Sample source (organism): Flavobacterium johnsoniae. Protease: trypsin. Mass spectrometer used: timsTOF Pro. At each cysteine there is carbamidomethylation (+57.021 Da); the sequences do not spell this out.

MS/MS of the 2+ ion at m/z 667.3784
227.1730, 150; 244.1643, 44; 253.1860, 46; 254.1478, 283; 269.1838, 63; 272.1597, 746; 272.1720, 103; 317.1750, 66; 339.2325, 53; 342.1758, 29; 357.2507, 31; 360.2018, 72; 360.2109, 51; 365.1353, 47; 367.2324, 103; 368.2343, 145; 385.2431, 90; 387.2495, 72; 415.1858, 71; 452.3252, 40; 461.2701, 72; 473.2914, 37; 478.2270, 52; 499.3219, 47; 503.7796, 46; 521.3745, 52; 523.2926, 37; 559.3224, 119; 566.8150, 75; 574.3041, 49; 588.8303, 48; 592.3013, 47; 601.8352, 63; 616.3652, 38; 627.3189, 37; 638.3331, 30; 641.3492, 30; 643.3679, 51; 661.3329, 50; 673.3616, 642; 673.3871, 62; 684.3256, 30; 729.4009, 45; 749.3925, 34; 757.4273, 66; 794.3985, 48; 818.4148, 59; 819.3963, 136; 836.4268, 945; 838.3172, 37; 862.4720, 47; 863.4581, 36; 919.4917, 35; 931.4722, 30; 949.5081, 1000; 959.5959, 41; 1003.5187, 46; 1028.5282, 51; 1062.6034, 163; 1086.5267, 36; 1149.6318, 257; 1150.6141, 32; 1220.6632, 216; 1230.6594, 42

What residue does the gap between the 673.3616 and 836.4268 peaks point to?
The interval measures 163.0652 and matches tyrosine (Y), residue mass 163.0633.

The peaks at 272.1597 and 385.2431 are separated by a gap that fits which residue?
Observed difference: 113.0834. Matching residue: leucine or isoleucine (L/I). Residue mass: 113.0841.

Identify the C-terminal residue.
Arginine, written R.

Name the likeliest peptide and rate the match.
IASLLYNSLSPR
Match probability: 0.99

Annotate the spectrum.
244.1643 is a3 | 254.1478 is b3-H2O | 272.1597 is b3 | 272.1720 is y2 | 342.1758 is y3-NH3 | 357.2507 is a4 | 367.2324 is b4-H2O | 385.2431 is b4 | 478.2270 is internal LYNS | 523.2926 is y9-NH3²⁺ | 559.3224 is y5 | 601.8352 is y11-H2O²⁺ | 673.3616 is y6 | 757.4273 is b7-H2O | 818.4148 is y7-H2O | 819.3963 is y7-NH3 | 836.4268 is y7 | 862.4720 is b8 | 949.5081 is y8 | 1062.6034 is b10 | 1149.6318 is y10 | 1220.6632 is y11

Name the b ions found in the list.
b3, b4, b8 and b10.